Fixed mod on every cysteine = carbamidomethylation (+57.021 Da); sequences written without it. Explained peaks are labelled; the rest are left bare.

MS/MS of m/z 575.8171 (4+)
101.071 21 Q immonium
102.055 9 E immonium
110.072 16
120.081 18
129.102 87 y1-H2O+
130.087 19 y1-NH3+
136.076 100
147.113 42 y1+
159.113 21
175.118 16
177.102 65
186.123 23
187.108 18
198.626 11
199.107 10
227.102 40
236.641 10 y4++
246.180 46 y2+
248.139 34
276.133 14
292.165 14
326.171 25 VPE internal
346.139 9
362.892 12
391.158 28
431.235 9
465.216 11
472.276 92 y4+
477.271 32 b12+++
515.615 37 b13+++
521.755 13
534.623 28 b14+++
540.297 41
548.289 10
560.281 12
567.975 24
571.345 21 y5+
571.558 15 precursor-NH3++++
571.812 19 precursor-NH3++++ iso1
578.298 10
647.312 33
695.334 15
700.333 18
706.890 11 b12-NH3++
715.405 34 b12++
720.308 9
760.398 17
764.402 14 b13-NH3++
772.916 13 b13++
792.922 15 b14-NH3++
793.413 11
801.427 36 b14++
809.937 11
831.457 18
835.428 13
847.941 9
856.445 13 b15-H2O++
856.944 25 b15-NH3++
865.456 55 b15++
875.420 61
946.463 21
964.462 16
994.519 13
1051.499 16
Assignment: [-17.0265]-QRRPLRPQVVTDDGQVPEVK
Posterior probability: 90%
Modified residues: cyclisation to pyroglutamate on the N-terminus
Precursor mass error: -0.2 ppm
Bond coverage: 7 of 19
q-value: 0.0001
Source protein: Adipocyte plasma membrane-associated protein (Apmap, Q9D7N9)
Position in protein: 9-28

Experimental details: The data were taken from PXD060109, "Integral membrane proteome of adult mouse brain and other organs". Source species: Mus musculus. The peptides come from proteins digested with trypsin.